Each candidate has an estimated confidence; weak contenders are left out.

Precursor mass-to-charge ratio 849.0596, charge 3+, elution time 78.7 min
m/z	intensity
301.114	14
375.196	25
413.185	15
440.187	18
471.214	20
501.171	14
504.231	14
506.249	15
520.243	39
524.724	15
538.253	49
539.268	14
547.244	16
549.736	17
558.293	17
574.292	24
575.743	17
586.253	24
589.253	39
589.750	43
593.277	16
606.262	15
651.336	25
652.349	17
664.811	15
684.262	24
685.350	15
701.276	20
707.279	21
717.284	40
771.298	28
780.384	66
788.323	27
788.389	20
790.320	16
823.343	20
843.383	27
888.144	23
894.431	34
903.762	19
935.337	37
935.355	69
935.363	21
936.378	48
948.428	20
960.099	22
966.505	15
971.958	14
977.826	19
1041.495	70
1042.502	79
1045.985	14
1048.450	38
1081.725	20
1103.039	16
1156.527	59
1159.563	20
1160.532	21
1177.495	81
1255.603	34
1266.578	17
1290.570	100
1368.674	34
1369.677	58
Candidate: LGDNADMAM(+15.99)IELVDFNELYNGGK (prob. 0.99)
Mods: oxidation on M9 | Chemical formula: C109H169N27O39S2 | Calculated mass: 2544.1512 Da | From protein: Large ribosomal subunit protein bL17 (rplQ, A5FN14) | Organism: Flavobacterium johnsoniae | Neutral mass: 2544.157 Da | Order taken from the database: L1-A5, N20-K23
Matched peaks: [(1290.57, "b12"), (1177.50, "b11"), (1042.50, "y9 isotope"), (1041.50, "y9"), (780.38, "y7"), (1156.53, "y10"), (538.25, "y5"), (717.28, "b7"), (520.24, "internal-NELY"), (1048.45, "b10"), (894.43, "y8"), (1368.67, "y12"), (1255.60, "y11"), (771.30, "b8-NH3"), (843.38, "prec-NH3 3+"), (788.32, "b8"), (375.20, "y4"), (651.34, "y6"), (586.25, "b6"), (935.36, "b9"), (471.21, "b5"), (971.96, "y17-NH3 2+"), (301.11, "internal-DNA")]

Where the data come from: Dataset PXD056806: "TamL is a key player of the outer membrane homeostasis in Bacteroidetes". Taxonomy: Flavobacterium johnsoniae. Sample details: medium: CYE medium. Digestion of the proteins employed trypsin. Instrument: timsTOF Pro.